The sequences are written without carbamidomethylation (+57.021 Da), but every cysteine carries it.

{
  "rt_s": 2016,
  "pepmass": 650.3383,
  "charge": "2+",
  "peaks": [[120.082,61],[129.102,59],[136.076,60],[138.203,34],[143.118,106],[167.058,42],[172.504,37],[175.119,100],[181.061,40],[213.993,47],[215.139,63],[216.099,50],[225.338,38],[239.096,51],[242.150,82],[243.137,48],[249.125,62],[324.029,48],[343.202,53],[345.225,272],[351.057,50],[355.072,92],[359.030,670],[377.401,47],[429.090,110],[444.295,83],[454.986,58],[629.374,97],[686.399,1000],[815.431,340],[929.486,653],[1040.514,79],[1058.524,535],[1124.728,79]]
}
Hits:
1) AGIENEGGQVGLR [confident]
Molecular formula: C53H90N18O20; Bond coverage: 8 of 12; Source protein: Adhesion G protein-coupled receptor E5 (ADGRE5, P48960); Organism: Homo sapiens; Order taken from the database: A1-I3, G8-Q9, G11-L12
Fragment assignments: {"175.119": "y1", "215.139": "int(IE-CO)", "242.150": "b3", "243.137": "int(IE)", "345.225": "y3", "444.295": "y4", "629.374": "y6", "686.399": "y7", "815.431": "y8", "929.486": "y9", "1040.514": "y10-H2O", "1058.524": "y10"}

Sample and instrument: The sample originates from Homo sapiens. Fragmented by HCD.